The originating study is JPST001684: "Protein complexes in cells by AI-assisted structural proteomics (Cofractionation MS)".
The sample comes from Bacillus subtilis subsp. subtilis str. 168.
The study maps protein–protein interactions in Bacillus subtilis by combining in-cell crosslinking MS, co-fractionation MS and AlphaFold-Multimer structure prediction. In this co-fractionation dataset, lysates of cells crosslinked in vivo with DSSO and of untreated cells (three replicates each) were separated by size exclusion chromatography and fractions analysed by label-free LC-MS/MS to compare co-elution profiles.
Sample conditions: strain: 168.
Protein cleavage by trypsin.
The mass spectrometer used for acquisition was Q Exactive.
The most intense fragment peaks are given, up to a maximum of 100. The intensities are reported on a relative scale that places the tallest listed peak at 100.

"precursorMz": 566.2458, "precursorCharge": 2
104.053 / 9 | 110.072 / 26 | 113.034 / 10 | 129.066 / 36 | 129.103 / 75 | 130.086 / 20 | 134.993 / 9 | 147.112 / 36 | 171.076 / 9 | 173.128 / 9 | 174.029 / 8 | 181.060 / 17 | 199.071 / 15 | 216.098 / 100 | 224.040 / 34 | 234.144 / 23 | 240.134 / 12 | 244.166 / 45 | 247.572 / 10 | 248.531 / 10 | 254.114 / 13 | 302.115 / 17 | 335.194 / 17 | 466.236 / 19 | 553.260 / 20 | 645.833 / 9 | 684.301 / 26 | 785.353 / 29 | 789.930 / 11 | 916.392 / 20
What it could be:
1. TNMTMSMTSK (almost certain)
Monoisotopic mass: 1130.4770 Da
Precursor error: +0.0 ppm
Share of listed intensity explained: 59%
Organism: Bacillus subtilis
Order taken from the database: T1-N2
What each peak is: 104.05 -> immonium M | 129.10 -> y1-H2O | 130.09 -> y1-NH3 | 147.11 -> y1 | 199.07 -> b2-NH3 | 216.10 -> b2 | 234.14 -> y2 | 335.19 -> y3 | 466.24 -> y4 | 553.26 -> y5 | 684.30 -> y6 | 785.35 -> y7 | 916.39 -> y8